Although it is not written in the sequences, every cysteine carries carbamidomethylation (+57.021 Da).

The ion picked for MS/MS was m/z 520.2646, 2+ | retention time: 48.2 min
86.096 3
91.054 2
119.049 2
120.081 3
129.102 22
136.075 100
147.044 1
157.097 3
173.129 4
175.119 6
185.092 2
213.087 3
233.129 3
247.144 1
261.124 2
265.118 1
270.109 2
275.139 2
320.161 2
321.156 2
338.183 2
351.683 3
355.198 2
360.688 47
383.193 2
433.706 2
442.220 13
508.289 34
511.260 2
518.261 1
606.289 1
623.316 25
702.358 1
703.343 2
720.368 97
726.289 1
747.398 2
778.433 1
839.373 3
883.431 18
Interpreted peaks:
- y_1 +R, 175.119
- y_2 +Y, 338.183
- y_4 +GL, 508.289
- y_5 +D, 623.316
- y_6 +P, 720.368
- y_6 2+, 360.688
- y_7 +Y, 883.431
- y_7 2+, 442.220
- b_2 +GV, 157.097
- b_3 +Y, 320.161
- y_2-NH3, 321.156
- y_5-NH3, 606.289
- y_6-NH3, 703.343
- y_6-H2O 2+, 351.683
- y_7-NH3 2+, 433.706
- a_2, 129.102
- p-H2O 2+, 511.260
- internal PD-CO, 185.092
- internal PD, 213.087
- internal YP-CO, 233.129
- internal YP, 261.124
- internal PDG, 270.109
- internal PDGL, 383.193
- immonium L/I, 86.096
- immonium Y, 136.075
Call: GVYPDGLYR 0.99
PTMs: none | Molecular formula: C48H70N12O14 | Theoretical neutral mass: 1038.5134 Da | Mass error: +1.2 ppm | Cleavages seen: 6 of 8 | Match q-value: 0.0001 | From protein: Beta-glucosidase-like sfr2 (KIW84_040807, A0A9D4X830) | Residues: 422-430 | Neutral mass: 1038.515 Da | Order not fixed by the main ion series: G1-V2, G6-L7

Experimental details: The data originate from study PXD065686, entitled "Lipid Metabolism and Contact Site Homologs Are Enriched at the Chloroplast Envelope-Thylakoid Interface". Sample from Lathyrus oleraceus. Recorded for this sample: material: chloroplast membrane fraction; extract: sucrose gradient membrane fraction, in-gel tryptic digest. Proteolytic enzyme: trypsin. The instrument used was Orbitrap Eclipse.